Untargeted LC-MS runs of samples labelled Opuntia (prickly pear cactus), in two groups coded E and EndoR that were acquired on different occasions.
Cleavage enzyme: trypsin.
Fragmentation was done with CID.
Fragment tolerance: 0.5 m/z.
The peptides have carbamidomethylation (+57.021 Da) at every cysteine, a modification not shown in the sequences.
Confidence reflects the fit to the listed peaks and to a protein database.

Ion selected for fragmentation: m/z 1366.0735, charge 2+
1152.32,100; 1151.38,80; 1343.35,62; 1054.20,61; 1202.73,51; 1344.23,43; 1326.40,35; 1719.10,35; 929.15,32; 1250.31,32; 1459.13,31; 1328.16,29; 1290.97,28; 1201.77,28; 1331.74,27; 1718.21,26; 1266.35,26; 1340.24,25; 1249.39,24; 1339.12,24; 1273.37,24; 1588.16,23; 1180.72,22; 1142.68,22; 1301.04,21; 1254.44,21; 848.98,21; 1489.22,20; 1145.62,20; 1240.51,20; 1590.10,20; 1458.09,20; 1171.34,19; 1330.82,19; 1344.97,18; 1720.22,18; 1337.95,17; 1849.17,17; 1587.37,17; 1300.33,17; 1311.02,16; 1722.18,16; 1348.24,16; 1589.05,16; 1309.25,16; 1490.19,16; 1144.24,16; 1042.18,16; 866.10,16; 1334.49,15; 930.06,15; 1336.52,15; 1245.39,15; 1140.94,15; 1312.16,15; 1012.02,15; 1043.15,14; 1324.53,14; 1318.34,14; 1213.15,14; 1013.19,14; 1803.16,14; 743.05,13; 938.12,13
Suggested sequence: AEQTPDELEMEDGDEIDAMLHQTGG
Posterior probability: 0.99
Chemical formula: C110H171N29O48S2 | Precursor error: +1.9 ppm | Matched intensity: 28% | Cleavages seen: 8 of 24 | Precursor neutral mass: 2730.132 Da
Ion assignments: 743.05 is y7 or a7, 866.10 is b8-H2O, 929.15 is y9, 930.06 is y9 13C, 1042.18 is y10, 1144.24 is b10, 1151.38 is y21^2+, 1171.34 is y11, 1201.77 is y22^2+, 1245.39 is a11, 1273.37 is b11, 1326.40 is y13-NH3, 1343.35 is y13, 1344.23 is y13 13C, 1587.37 is y15